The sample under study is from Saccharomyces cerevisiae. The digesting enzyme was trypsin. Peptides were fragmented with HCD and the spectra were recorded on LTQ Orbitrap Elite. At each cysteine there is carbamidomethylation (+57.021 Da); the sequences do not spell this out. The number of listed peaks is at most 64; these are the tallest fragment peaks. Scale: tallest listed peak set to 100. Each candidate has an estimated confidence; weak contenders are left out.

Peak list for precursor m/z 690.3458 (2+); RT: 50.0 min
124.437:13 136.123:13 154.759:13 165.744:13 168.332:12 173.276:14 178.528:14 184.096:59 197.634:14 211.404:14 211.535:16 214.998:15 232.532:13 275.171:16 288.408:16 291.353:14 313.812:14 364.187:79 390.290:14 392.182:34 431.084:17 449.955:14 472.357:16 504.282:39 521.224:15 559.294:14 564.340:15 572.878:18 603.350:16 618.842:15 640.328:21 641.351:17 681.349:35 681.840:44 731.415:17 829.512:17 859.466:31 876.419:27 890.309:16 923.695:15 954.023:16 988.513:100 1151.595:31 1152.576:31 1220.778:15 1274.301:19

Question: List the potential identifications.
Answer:
#1 K[Succinyl]YEQQVTQQK: secure

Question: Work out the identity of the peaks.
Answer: y2 (275.171); y4 (504.282); y5 (603.350); y6 (731.415); y7 (859.466); y8 (988.513); y9 (1151.595); b2 (392.182); b3 (521.224); b6 (876.419); a2 (364.187); precursor-H2O^2 (681.349); precursor-NH3^2 (681.840)